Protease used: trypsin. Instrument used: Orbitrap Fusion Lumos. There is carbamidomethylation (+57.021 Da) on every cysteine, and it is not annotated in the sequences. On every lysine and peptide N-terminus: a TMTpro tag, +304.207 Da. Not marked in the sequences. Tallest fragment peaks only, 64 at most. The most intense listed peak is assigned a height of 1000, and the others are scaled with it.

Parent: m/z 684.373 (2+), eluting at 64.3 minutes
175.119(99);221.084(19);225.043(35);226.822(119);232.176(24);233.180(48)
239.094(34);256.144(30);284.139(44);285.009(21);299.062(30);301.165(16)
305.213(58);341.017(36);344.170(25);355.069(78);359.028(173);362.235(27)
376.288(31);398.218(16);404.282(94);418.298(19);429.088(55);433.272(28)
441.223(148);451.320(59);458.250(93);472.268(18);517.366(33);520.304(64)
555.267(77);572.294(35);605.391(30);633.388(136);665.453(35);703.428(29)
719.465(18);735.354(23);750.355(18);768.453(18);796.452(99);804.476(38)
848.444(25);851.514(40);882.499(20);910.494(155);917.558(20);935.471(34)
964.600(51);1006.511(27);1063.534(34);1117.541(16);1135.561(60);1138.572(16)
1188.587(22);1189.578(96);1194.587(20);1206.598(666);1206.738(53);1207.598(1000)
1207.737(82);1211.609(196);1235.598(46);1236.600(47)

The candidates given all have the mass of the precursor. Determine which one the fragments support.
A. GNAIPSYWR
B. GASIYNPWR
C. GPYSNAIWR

Option: B; peptide: GASIYNPWR. Count the b and y ions that match: 3 for A, 13 for B and 3 for C.

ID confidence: high
Peak annotations: b6 (910.494), y3-NH3 (441.223), b4 (633.388), y1 (175.119), b5 (796.452), y3 (458.250), y4-NH3 (555.267), b3 (520.304), tag ion (305.213), y4 (572.294), y7 (935.471), a4 (605.391), b2 (433.272), b1 (362.235), y8 (1006.511), y2-NH3 (344.170), y6 (848.444), y5 (735.354), a6 (882.499), a5 (768.453)
Another precursor seems to contribute: VLGETIK, 2+, precursor 684.44. Ions: y1 (451.320), b2 (517.366), y3 (665.453), b4 (703.428), b5 (804.476), y5 (851.514), b6 (917.558), y6 (964.600)